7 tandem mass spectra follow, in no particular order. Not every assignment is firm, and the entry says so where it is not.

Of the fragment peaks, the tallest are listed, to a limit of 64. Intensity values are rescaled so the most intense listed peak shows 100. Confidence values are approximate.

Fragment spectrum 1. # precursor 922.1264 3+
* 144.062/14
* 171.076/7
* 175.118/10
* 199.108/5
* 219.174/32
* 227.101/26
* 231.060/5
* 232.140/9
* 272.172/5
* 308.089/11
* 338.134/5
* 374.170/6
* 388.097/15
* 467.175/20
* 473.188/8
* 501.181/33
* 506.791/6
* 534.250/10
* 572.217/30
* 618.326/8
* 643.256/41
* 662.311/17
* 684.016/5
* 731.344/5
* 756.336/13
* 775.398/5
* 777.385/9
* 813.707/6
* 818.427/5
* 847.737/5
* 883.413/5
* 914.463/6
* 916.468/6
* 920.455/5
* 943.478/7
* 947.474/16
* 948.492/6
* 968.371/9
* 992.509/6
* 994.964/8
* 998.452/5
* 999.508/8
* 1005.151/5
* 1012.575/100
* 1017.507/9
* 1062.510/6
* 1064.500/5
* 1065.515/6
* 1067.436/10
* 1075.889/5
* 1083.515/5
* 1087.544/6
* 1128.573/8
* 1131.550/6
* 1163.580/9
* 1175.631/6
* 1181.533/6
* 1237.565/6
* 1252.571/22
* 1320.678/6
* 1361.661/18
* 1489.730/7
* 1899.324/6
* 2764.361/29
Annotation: 175.12 [y1], 534.25 [y4], 618.33 [b6], 662.31 [y5], 775.40 [y6], 818.43 [b8], 916.47 [precursor-NH3^3+], 947.47 [b9], 999.51 [y8-H2O], 1017.51 [y8], 1065.52 [y18-NH3^2+], 1128.57 [y9-NH3], 1361.66 [y11], 1489.73 [y12], 2764.36 [precursor]
Proposed peptides:
- FAK[Methyl]DAASLESQLQDTQELLQEETR - 30%
- FAKD[Methyl]AASLESQLQDTQELLQEETR - 10%
Positional isomers that this scan does not fully resolve.

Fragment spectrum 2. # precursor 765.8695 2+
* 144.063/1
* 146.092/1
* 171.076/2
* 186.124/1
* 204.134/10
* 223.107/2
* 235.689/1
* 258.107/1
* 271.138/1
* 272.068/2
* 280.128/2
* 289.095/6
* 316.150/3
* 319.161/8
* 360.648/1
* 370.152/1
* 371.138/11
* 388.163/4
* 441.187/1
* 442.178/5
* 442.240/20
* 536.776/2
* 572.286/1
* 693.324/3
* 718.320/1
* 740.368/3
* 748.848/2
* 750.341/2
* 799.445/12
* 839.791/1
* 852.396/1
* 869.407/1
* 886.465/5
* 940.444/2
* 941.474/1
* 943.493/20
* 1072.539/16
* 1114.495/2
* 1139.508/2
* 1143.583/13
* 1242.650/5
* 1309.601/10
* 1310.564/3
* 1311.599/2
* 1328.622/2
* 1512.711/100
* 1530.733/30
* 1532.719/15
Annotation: 186.12 [y2-H2O], 204.13 [y2], 258.11 [int. AEG], 272.07 [b2-NH3], 289.10 [b2], 319.16 [y3], 370.15 [b3-H2O], 371.14 [b3-NH3], 388.16 [b3], 441.19 [b4-H2O], 442.18 [b4-NH3], 536.78 [y10^2+], 572.29 [y11^2+], 693.32 [y13-NH3^2+], 799.45 [y7], 886.47 [y8], 943.49 [y9], 1072.54 [y10], 1143.58 [y11], 1242.65 [y12], 1309.60 [b12-H2O], 1310.56 [b12-NH3], 1530.73 [precursor]
Proposed peptides:
- QC[Carbamidomethyl]VAEGSPQRVN[Deamidated]GK - 95%
Calculated monoisotopic mass: 1529.7256 Da; Error: -0.8 ppm; Explained intensity: 50%; Backbone bonds with an ion: 8 of 13; Stretches of unproven order: Q1-C2, P8-V11, G13-K14

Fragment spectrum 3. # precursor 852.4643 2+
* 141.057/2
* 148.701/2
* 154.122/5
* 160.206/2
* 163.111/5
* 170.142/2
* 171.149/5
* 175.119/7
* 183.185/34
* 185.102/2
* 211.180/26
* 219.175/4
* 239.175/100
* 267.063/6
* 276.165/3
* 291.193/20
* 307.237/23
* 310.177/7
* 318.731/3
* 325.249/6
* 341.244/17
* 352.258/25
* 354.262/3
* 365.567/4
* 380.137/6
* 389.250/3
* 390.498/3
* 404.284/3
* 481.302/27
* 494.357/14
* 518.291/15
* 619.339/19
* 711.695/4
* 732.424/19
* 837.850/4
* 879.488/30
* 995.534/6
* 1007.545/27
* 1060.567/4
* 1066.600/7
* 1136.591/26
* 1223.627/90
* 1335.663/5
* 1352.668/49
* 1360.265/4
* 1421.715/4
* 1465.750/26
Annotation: 175.12 [y1], 211.18 [a2], 239.18 [b2], 276.17 [y2], 352.26 [b3], 389.25 [y3], 481.30 [b4], 518.29 [y4], 619.34 [y5], 732.42 [y6], 879.49 [y7], 1007.55 [y8], 1136.59 [y9], 1223.63 [y10], 1352.67 [y11], 1465.75 [y12]
Proposed peptides:
- [Delta:H(2)C(2)]-VLLESEQFLTELTR - 85%
Calculated monoisotopic mass: 1702.9142 Da; Error: -0.1 ppm; Explained intensity: 70%; Backbone bonds with an ion: 12 of 13; Stretches of unproven order: V1-L2

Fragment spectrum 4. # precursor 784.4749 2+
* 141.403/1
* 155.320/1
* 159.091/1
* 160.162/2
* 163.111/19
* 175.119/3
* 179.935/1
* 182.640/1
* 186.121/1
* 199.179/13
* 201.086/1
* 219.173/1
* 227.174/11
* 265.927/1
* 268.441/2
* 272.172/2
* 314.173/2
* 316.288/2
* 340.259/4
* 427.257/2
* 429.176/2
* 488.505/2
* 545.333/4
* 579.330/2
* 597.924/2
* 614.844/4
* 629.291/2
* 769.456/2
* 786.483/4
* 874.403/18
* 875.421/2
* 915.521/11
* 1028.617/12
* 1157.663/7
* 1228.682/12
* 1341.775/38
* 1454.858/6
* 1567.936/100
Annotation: 199.18 [a2], 201.09 [int. AE], 227.17 [b2], 314.17 [int. LAE], 340.26 [b3], 427.26 [int. LLAE], 545.33 [y5], 579.33 [y10^2+], 614.84 [y11^2+], 769.46 [y7-NH3], 786.48 [y7], 915.52 [y8], 1028.62 [y9], 1157.66 [y10], 1228.68 [y11], 1341.78 [y12], 1454.86 [y13], 1567.94 [precursor]
Proposed peptides:
- ILLAELEQLK[Dimethyl]GQGK - 85%
Calculated monoisotopic mass: 1566.9345 Da; Error: +0.5 ppm; Explained intensity: 78%; Backbone bonds with an ion: 8 of 13; Stretches of unproven order: Q8-L9, K10-K14

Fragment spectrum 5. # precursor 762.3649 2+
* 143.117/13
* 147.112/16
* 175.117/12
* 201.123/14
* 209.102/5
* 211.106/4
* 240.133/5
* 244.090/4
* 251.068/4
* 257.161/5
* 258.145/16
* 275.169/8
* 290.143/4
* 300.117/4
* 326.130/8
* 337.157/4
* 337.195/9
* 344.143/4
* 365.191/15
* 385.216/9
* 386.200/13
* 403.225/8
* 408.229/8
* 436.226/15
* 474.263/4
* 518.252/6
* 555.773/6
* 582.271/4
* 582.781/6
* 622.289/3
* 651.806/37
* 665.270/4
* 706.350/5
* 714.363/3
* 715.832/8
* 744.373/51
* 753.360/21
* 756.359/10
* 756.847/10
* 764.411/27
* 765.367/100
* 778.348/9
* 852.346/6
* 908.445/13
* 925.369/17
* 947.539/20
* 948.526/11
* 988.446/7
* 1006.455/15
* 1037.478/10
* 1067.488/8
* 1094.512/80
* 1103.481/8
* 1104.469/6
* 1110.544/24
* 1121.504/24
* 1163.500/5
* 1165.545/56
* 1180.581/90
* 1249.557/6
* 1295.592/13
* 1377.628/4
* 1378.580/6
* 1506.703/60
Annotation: 147.11 [y1], 201.12 [a2], 211.11 [b2-H2O], 257.16 [y2-H2O], 258.15 [y2-NH3], 275.17 [y2], 326.13 [b3-H2O], 344.14 [b3], 385.22 [y3-H2O], 386.20 [y3-NH3], 403.23 [y3], 518.25 [y4], 582.27 [y9-NH3^2+], 714.36 [b6], 753.36 [precursor-H2O^2+], 925.37 [y7], 988.45 [b8-H2O], 1006.46 [b8], 1067.49 [y8], 1103.48 [b9-H2O], 1104.47 [b9-NH3], 1121.50 [b9], 1180.58 [y9], 1249.56 [b10], 1295.59 [y10], 1377.63 [b11]
Proposed peptides:
- EVDLK[Methyl]DYEDQQK - 90%
Calculated monoisotopic mass: 1522.7151 Da; Error: +0.1 ppm; Explained intensity: 33%; Backbone bonds with an ion: 9 of 11; Stretches of unproven order: E1-V2, Y7-E8

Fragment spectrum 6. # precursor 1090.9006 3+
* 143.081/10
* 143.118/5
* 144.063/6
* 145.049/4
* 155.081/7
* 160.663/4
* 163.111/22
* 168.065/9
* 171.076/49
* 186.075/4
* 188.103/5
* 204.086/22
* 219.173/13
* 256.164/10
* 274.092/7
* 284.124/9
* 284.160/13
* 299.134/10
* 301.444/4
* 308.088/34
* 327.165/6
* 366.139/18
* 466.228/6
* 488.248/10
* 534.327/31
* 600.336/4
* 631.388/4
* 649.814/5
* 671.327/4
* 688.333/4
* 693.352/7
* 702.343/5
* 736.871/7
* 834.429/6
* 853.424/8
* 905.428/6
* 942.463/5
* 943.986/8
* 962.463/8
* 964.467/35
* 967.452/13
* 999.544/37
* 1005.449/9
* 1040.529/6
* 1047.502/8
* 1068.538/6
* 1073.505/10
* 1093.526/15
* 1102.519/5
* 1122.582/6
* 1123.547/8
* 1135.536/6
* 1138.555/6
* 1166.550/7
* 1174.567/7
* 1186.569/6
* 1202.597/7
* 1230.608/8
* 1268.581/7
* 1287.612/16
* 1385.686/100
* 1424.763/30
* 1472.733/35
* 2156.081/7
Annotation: 284.12 [int. PEG], 327.17 [int. PTQ], 466.23 [int. PPGVD], 488.25 [y4], 534.33 [b4], 631.39 [b5], 688.33 [y6], 693.35 [y13^2+], 736.87 [y14^2+], 834.43 [b16-H2O^2+], 999.54 [b9], 1385.69 [y13], 1424.76 [b13], 1472.73 [y14]
Proposed peptides:
- K[Dimethyl]YTLPPGVDPTQVSSSLSPEGTLTVEAPM[Oxidation]PK - 25%
- K[Dimethyl]YTLPPGVDPTQVSSSLSPEGTLTVEAP[Oxidation]MPK - 5%
- K[Dimethyl]YTLPPGVDPTQVSSSLSPEGTLTVEAPMP[Oxidation]K - 5%
Positional isomers that this scan does not fully resolve.

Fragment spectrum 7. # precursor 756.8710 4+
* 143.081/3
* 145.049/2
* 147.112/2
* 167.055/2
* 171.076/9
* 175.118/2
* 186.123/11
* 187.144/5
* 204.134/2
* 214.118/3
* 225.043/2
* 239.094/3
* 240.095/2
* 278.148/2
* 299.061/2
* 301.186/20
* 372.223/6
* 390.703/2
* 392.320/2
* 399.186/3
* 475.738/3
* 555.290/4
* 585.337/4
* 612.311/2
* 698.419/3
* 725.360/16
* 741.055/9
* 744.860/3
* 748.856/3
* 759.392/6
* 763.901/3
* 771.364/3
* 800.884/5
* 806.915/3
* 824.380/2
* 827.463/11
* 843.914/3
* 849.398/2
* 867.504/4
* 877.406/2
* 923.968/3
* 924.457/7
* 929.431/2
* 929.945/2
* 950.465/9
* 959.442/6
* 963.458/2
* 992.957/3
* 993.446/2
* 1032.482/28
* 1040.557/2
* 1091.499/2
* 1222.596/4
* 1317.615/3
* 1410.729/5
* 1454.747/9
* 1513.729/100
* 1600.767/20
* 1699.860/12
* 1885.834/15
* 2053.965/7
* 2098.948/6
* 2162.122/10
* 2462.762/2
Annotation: 147.11 [y1], 186.12 [y2-H2O], 204.13 [y2], 301.19 [y3], 372.22 [y4], 585.34 [y6], 698.42 [y7], 827.46 [y8], 877.41 [b16-NH3^2+], 992.96 [b18^2+], 1040.56 [y10], 1885.83 [b17], 2098.95 [b19]
Proposed peptides:
- KN[Deamidated]HKEEMSQLTGQNSGDVNVEINVAPGK - 35%
- KNHKEEMSQLTGQN[Deamidated]SGDVNVEINVAPGK - 30%
- KNHKEEMSQLTGQ[Deamidated]NSGDVNVEINVAPGK - 10%
- KNHKEEMSQ[Deamidated]LTGQNSGDVNVEINVAPGK - 5%
Positional isomers that this scan does not fully resolve.

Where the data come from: The sample originates from Homo sapiens. FFPE kidney sections on PEN slides, deparaffinized; glomeruli laser-microdissected; proteins extracted by heating at 98°C in Tris/zwittergent, reduced with TCEP, alkylated with iodoacetamide, digested with trypsin/LysC; label-free LC-MS/MS on Q Exactive. The digestion used trypsin. Spectra from Q Exactive.